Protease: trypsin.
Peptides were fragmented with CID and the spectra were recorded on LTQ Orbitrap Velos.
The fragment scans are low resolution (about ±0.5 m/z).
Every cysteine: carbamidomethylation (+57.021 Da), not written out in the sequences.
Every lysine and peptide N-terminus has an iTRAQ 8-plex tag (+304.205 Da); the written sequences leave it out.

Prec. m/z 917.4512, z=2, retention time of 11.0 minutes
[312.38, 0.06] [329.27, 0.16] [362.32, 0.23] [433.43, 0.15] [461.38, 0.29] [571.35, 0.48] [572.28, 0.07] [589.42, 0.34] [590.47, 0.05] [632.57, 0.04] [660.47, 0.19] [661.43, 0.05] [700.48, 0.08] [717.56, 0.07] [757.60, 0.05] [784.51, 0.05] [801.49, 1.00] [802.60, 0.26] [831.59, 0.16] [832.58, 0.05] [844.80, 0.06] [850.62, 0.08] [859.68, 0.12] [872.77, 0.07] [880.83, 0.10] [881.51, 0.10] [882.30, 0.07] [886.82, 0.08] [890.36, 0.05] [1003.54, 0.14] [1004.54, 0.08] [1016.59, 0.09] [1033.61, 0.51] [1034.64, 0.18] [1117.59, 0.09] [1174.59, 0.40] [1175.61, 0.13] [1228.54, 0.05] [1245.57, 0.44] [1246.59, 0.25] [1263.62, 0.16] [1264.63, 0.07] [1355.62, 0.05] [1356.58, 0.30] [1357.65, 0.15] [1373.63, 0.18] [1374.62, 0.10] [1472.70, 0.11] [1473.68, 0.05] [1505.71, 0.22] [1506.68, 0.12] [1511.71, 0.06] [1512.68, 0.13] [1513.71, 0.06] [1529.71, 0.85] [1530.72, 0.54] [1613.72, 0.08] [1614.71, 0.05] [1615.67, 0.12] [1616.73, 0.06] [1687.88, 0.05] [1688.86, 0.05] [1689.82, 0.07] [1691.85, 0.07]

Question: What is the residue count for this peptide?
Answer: 16 residues long.

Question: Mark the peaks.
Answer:
ion	m/z
y3-NH3	312.38
y3	329.27
b1	362.32
a2	433.43
b2	461.38
y6	571.35
b3	589.42
b3 M+1	590.47
a4	632.57
b4	660.47
b4 M+1	661.43
b5	717.56
y8-NH3	784.51
y8	801.49
y8 M+1	802.60
b6	831.59
b6 M+1	832.58
y10	1003.54
y10 M+1	1004.54
b8-NH3	1016.59
b8	1033.61
b8 M+1	1034.64
y11	1117.59
y12	1174.59
y12 M+1	1175.61
y13-NH3	1228.54
y13	1245.57
y13 M+1	1246.59
b10	1263.62
b10 M+1	1264.63
y14-H2O	1355.62
y14	1373.63
y14 M+1	1374.62
y15	1472.70
y15 M+1	1473.68
b13	1505.71
b13 M+1	1506.68

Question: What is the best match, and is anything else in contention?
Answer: GVQAGNSDTEGGQPGR
ID confidence: 0.99